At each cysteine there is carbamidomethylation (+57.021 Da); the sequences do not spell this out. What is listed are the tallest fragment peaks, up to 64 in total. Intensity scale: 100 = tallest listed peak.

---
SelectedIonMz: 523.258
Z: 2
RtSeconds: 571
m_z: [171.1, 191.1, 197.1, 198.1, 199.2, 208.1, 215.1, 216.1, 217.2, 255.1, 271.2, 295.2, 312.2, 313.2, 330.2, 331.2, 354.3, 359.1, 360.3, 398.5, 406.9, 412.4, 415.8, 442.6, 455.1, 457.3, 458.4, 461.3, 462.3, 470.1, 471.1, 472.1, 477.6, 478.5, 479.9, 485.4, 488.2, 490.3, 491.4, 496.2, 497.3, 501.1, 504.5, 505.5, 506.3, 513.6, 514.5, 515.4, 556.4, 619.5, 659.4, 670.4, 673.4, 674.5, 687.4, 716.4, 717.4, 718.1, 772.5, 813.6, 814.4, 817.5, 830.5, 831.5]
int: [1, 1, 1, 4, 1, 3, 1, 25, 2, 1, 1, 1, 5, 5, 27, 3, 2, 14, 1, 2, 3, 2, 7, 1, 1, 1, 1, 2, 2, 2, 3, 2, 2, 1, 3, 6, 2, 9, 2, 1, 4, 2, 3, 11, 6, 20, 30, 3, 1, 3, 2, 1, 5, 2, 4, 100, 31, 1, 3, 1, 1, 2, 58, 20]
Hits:
* SKNPEMPSR: 0.99
Modified residues: none
Chemical formula: C42H72N14O15S
Monoisotopic mass: 1044.5022 Da
Share of listed intensity explained: 72%
Protein match: Uncharacterized protein YxbA (yxbA, P46325)
Residues: 9-17
Organism: Bacillus subtilis
Neutral mass: 1044.501 Da
Peptide ends: one end was not made by the enzyme
Order not shown by the fragments: P7-R9
Marked peaks: b2-H2O+ = 198.1, b2+ = 216.1, b3-H2O+ = 312.2, b3+ = 330.2, y3+ or y6++ = 359.1, y7++ = 415.8, y8++ = 479.9, y4+ = 490.3, y4+ 13C = 491.4, p-H2O++ = 514.5, y5+ = 619.5, b6+ = 687.4, y6+ = 716.4, y6+ 13C = 717.4, y7+ = 830.5, y7+ 13C = 831.5

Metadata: The sample material stems from Bacillus subtilis subsp. subtilis str. 168. Sample conditions: strain: 168 trp+; material: cells (intracellular proteins); extract: Arg-C digest; method: LTQ Orbitrap Elite, CID. Fragmentation by CID. Fragments were measured at unit resolution, so match them within 0.5 m/z.